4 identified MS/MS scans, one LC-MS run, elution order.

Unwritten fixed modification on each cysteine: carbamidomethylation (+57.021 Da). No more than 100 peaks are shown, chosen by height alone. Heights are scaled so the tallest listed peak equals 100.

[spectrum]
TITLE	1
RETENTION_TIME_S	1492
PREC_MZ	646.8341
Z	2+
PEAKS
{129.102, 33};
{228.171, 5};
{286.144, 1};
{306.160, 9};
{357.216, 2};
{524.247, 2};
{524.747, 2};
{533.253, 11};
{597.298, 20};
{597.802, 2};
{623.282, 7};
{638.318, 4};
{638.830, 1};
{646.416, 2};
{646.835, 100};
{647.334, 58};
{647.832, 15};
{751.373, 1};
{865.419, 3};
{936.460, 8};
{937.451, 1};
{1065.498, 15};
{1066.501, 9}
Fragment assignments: 228.171 is b(2), 306.160 is y(2), 357.216 is b(3), 524.247 is y(9)-H2O^2, 524.747 is y(9)-H2O^2 iso1, 533.253 is y(9)^2, 597.298 is y(10)^2, 597.802 is y(10)^2 iso1, 623.282 is y(5), 638.318 is p-NH3^2, 646.835 is p^2, 647.334 is p^2 iso1, 647.832 is p^2 iso2, 751.373 is y(6), 865.419 is y(7), 936.460 is y(8), 1065.498 is y(9), 1066.501 is y(9) iso1
Peptide: VKEANKSTEMR
Assignment confidence: 95%
Close rivals: nothing close

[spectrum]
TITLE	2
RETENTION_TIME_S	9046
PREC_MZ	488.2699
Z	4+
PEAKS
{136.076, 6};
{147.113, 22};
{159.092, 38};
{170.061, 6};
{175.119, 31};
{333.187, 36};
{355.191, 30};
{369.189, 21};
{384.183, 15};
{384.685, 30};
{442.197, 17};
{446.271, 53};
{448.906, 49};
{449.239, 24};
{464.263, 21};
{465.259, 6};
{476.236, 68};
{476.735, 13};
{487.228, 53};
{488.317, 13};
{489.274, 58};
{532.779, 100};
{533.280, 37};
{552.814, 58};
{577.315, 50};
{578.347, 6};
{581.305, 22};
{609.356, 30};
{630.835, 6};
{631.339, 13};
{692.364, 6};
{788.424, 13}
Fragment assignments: 175.119 is y(1), 333.187 is y(3), 446.271 is y(4), 476.236 is b(8)^2, 476.735 is b(8)^2 iso1, 532.779 is b(9)^2, 533.280 is b(9)^2 iso1, 577.315 is y(5), 581.305 is b(10)^2, 630.835 is b(11)^2
Peptide: QLRSEHAELPVLMLSAR
Assignment confidence: 99%
Close rivals: nothing close

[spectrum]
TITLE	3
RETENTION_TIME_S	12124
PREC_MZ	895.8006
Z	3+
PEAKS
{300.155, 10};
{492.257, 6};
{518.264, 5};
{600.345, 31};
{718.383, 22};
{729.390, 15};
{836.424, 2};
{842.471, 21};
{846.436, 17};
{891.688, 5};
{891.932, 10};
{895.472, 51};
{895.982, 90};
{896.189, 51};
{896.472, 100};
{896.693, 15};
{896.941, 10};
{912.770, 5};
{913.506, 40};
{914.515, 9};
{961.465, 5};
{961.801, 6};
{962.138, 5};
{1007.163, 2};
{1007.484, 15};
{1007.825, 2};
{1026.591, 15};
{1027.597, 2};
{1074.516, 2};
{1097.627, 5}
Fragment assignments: 600.345 is y(5), 729.390 is y(6), 842.471 is y(7), 913.506 is y(8), 914.515 is y(8) iso1, 1026.591 is y(9), 1027.597 is y(9) iso1, 1074.516 is b(9), 1097.627 is y(10)
Peptide: FWEDSKPIALASNEAIALEPQLSR
Assignment confidence: 90%
Close rivals: nothing close

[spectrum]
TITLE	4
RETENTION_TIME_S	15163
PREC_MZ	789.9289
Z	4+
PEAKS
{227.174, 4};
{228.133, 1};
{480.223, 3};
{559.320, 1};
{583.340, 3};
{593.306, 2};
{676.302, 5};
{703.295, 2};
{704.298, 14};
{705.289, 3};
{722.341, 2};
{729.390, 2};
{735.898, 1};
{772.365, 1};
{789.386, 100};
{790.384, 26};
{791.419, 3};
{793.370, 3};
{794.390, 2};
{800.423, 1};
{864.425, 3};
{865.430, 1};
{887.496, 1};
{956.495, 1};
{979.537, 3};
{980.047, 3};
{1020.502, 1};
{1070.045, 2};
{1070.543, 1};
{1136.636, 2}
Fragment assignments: 227.174 is b(2), 480.223 is y(4), 583.340 is b(5), 593.306 is y(5), 722.341 is y(6), 729.390 is y(7)-CH4SO, 793.370 is y(7), 800.423 is y(8)-CH4SO, 864.425 is y(8), 865.430 is y(8) iso1, 887.496 is b(16)^2
Peptide: ILEQVPLDTLKPAQQVFASTLAAELAM[Oxidation]SR
Assignment confidence: 90%
Close rivals: nothing close

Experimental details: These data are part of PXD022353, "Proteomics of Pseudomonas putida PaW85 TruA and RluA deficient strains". Sample origin: Pseudomonas putida KT2440. Sample conditions: strain: PaW85 (KT2440 isogenic); material: whole cells; genotype: rluA deletion; medium: M9 glucose + casamino acids; time: mid-log phase. Proteins were subjected to digestion with trypsin. Instrument used: LTQ Orbitrap XL.